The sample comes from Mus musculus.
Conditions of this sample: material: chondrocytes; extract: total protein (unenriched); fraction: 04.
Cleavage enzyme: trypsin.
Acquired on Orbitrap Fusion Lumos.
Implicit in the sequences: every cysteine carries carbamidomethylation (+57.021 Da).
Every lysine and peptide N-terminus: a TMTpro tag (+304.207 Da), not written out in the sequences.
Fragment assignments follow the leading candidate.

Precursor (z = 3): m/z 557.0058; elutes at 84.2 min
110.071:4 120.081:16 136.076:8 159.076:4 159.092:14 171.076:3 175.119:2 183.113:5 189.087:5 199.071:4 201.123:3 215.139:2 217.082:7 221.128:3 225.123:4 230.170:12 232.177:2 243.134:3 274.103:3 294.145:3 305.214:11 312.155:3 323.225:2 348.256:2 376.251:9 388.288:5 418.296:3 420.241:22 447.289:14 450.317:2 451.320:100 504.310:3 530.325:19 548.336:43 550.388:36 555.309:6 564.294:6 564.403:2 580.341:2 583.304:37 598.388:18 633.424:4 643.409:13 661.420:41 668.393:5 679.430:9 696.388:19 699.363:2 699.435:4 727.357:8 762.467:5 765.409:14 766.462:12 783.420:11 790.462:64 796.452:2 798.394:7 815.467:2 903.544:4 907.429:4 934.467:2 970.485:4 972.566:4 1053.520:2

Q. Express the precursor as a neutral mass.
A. First m/z − 1.00728, then × 3: 1667.996 Da.

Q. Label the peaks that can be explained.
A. 451.320 = y1, 550.388 = y2, 679.430 = y3, 766.462 = y4, 376.251 = b1, 447.289 = b2, 548.336 = b3, 661.420 = b4, 790.462 = b5, 903.544 = b6, 530.325 = b3-18, 643.409 = b4-18, 972.566 = b7-18, 348.256 = a1, 633.424 = a4, 762.467 = a5, 183.113 = int(LS-18), 189.087 = int(SE-28), 199.071 = int(SE-18), 201.123 = int(LS), 215.139 = int(TL), 217.082 = int(SE), 225.123 = int(LE-18), 243.134 = int(LE), 305.214 = whole tag

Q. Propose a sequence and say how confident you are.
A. AATLELSEVK
Confidence in the match: almost certain, 99%
Other contenders: -

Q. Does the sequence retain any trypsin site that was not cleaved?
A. There are none.

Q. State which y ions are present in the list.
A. y1, y2, y3 and y4.

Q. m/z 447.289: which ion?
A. The ion b2 accounts for m/z 447.289: the first 2 residues (AA), charge 1+.